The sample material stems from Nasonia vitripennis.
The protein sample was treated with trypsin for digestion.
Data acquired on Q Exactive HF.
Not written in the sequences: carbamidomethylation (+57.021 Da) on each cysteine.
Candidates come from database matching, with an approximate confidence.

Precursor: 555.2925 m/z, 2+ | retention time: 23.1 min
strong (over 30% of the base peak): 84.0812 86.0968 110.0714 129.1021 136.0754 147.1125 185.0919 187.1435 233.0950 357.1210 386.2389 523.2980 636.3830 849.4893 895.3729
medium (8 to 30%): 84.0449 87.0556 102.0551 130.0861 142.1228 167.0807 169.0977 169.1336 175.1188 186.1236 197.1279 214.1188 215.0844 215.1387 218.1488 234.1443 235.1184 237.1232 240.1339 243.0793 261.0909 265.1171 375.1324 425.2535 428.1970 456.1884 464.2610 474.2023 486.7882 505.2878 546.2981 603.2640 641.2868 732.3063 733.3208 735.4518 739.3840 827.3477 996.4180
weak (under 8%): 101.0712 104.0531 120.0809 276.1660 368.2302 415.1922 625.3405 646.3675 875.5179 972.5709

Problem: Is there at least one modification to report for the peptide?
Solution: No modifications to list.

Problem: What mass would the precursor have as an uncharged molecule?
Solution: Take the m/z, subtract 1.00728, multiply what remains by 2, and you get 1108.570 Da.

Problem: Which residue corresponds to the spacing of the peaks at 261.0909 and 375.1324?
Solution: The gap is 114.0415, which matches asparagine (N), residue mass 114.0429.

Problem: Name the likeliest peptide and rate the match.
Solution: EMNVIHPAAK
Confidence: 99%

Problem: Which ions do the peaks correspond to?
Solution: {"84.0449": "imm. E-H2O", "84.0812": "imm. K-NH3", "86.0968": "imm. L/I", "87.0556": "imm. N", "102.0551": "a1", "104.0531": "imm. M", "110.0714": "imm. H", "129.1021": "y1-H2O", "130.0861": "y1-NH3", "147.1125": "y1", "169.0977": "internal-PA", "186.1236": "internal-NV-CO", "214.1188": "internal-NV", "218.1488": "y2", "233.0950": "a2", "235.1184": "internal-HP", "240.1339": "internal-PAA", "243.0793": "b2-H2O", "261.0909": "b2", "357.1210": "b3-H2O", "368.2302": "y7++", "375.1324": "b3", "386.2389": "y4", "425.2535": "y8++", "456.1884": "b4-H2O", "464.2610": "internal-NVIH", "474.2023": "b4", "523.2980": "y5", "636.3830": "y6", "735.4518": "y7", "849.4893": "y8"}
Probably co-isolated: REEPEADVNAEHLR (3+), giving y1 175.1188, b3 415.1922, y5 625.3405, b5 641.2868, y6 739.3840, b7 827.3477